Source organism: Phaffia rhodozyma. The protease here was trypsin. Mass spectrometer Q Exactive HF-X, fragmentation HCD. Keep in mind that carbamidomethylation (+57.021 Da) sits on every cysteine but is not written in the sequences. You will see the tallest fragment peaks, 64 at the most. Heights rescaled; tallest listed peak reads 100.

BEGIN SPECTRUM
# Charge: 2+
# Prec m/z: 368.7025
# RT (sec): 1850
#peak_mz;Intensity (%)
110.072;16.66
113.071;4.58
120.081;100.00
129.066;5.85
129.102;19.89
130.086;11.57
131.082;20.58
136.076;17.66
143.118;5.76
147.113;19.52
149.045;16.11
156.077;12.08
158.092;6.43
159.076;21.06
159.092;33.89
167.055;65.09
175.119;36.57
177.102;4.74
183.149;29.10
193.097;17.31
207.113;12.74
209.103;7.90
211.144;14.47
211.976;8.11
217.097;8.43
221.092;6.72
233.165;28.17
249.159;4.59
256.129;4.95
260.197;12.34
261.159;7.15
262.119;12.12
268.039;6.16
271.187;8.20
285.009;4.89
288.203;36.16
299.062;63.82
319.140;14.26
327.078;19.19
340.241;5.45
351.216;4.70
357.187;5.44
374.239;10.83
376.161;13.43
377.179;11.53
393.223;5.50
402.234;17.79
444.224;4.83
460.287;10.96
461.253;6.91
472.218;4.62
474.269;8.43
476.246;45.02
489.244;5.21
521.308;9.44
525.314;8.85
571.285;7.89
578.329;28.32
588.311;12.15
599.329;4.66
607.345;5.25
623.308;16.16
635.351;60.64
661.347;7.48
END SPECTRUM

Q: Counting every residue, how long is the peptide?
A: 7 residues.

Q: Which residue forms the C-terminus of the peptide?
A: That is lysine (K).

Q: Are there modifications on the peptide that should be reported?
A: No, none to report.

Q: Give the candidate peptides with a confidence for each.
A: TGGFNIK (near certain, 99%)

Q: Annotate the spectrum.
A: immonium F = 120.081, y1-H2O = 129.102, y1-NH3 = 130.086, a2 = 131.082, y1 = 147.113, b2 = 159.076, y2 = 260.197, y4^2 = 261.159, internal GGF = 262.119, internal GFN = 319.140, y3 = 374.239, internal GGFN = 376.161, y4 = 521.308, y5 = 578.329, y6 = 635.351

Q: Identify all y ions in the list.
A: y1, y2, y3, y4, y5 and y6.

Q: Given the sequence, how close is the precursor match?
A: The error is -1.5 ppm relative to the theoretical m/z of 368.7030.

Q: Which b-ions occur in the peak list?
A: b2.

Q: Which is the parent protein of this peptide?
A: non-specific serine/threonine protein kinase (A0A0F7SHA9), residues 778 to 784.